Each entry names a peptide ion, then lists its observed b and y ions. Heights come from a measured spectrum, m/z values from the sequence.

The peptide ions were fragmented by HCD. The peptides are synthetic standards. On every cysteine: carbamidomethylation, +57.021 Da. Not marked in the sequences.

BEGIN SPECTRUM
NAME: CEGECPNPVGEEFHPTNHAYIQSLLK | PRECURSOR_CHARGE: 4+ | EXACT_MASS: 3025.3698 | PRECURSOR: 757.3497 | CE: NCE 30
#m/z	abundance	ion
147.113	108	y1
260.197	80	y2
290.081	439	b2
347.102	476	b3
460.313	52	y4
476.145	256	b4
636.175	488	b5
692.883	294	y12 2+
727.376	288	y19 3+
761.412	104	y13 2+
834.946	78	y14 2+
847.271	545	b7
864.519	188	y7
935.556	187	y8
963.989	73	y16 2+
992.500	999	y17 2+
1042.034	87	y18 2+
1090.560	643	y19 2+
1196.108	77	y21 2+
1384.758	299	y12
END SPECTRUM

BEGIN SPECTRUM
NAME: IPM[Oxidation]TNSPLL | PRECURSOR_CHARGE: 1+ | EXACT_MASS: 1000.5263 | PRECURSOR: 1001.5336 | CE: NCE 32
#m/z	abundance	ion
211.144	499	b2
245.186	106	y2
342.239	940	y3
358.180	183	b3
429.271	364	y4
459.227	288	b4
543.314	45	y5
573.270	448	b5
644.361	116	y6
660.302	999	b6
757.355	133	b7
791.397	49	y7
870.439	411	b8
888.450	680	y8
END SPECTRUM

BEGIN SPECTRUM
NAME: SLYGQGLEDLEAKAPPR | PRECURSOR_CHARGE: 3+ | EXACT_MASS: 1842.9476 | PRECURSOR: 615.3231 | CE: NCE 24
#m/z	abundance	ion
175.119	7	y1
201.123	317	b2
272.172	4	y2
320.200	19	y6 2+
364.187	99	b3
369.224	98	y3
384.722	6	y7 2+
421.208	38	b4
440.262	50	y4
441.264	39	y8 2+
498.777	28	y9 2+
563.299	99	y10 2+
568.357	15	y5
619.841	73	y11 2+
639.394	23	y6
648.351	545	y12 2+
712.381	138	y13 2+
719.372	8	b7
738.372	4	b14 2+
740.891	833	y14 2+
768.436	14	y7
786.899	6	b15 2+
822.423	999	y15 2+
848.415	6	b8
878.965	6	y16 2+
881.520	10	y8
963.442	6	b9
996.547	12	y9
1125.590	13	y10
1276.606	12	b12
1295.695	6	y12
END SPECTRUM

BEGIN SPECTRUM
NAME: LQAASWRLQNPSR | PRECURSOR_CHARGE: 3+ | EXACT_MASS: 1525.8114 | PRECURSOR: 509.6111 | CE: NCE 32
#m/z	abundance	ion
175.119	50	y1
242.150	134	b2
313.187	30	b3
359.204	32	y3
435.749	21	y7 2+
473.247	25	y4
528.789	54	y8 2+
572.305	111	y9 2+
601.305	21	y5
607.823	207	y10 2+
643.342	999	y11 2+
707.371	209	y12 2+
714.389	33	y6
813.437	6	b7
870.490	4	y7
END SPECTRUM

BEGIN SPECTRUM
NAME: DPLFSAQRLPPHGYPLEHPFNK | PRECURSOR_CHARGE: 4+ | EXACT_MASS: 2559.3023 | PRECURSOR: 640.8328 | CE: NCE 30
#m/z	abundance	ion
147.113	107	y1
213.087	348	b2
253.142	38	y4 2+
261.156	136	y2
321.672	59	y5 2+
326.171	361	b3
408.224	34	y3
446.891	13	y11 3+
458.238	145	b8 2+
472.918	58	b13 3+
473.239	149	b4
479.242	25	y12 3+
491.261	300	y8 2+
505.277	420	y4
511.593	94	y13 3+
514.780	59	b9 2+
527.272	40	b14 3+
560.271	22	b5
563.306	38	b10 2+
572.793	20	y9 2+
601.304	51	y10 2+
611.833	25	b11 2+
642.336	73	y5
644.008	29	y16 3+
667.687	83	y17 3+
686.018	50	b18 3+
696.697	557	y18 3+
708.873	42	b13 2+
718.359	100	y12 2+
718.369	100	b19 3+
745.720	999	y19 3+
766.886	168	y13 2+
767.392	164	b20 3+
771.378	47	y6
783.415	460	y20 3+
790.404	79	b14 2+
815.766	30	y21 3+
884.462	26	y7
915.468	24	b8
959.994	77	b17 2+
981.515	318	y8
1028.552	95	b9
1044.542	47	y18 2+
1144.579	29	y9
1201.600	49	y10
END SPECTRUM